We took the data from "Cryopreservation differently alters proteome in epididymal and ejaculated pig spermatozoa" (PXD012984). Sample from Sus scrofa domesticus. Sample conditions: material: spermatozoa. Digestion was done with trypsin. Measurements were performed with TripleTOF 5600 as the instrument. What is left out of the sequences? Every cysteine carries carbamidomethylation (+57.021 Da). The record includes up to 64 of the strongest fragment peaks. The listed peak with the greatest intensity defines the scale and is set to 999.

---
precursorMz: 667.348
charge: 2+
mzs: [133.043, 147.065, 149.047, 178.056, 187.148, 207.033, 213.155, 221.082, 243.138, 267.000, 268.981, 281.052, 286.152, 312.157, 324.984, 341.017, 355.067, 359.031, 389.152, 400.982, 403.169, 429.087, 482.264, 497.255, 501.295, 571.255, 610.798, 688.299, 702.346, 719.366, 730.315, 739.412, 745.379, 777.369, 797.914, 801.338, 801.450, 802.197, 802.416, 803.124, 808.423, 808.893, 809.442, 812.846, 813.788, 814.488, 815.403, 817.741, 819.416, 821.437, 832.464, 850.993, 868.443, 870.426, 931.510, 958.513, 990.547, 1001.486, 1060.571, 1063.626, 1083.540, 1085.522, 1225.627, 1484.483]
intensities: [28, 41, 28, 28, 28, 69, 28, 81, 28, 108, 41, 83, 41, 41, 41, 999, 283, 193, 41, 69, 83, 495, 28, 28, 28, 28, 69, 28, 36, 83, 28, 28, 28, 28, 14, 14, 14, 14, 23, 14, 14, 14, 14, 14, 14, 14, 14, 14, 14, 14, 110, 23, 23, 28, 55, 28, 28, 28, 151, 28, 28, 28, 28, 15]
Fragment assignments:
719.366,y6
832.464,y7 +I
931.510,y8 +V
1060.571,y9 +E
610.798,y10^2 +C
403.169,b3 +ICE
702.346,b6 +VIS
1001.486,b9 +EAV
133.043,immonium C(cam)
What it could be: {"ICEVISEAVWK": "probable"}
Modified residues: only the fixed ones
Elemental formula: C60H96N14O18S
Monoisotopic mass: 1332.6748 Da
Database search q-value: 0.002
Precursor neutral mass: 1332.681 Da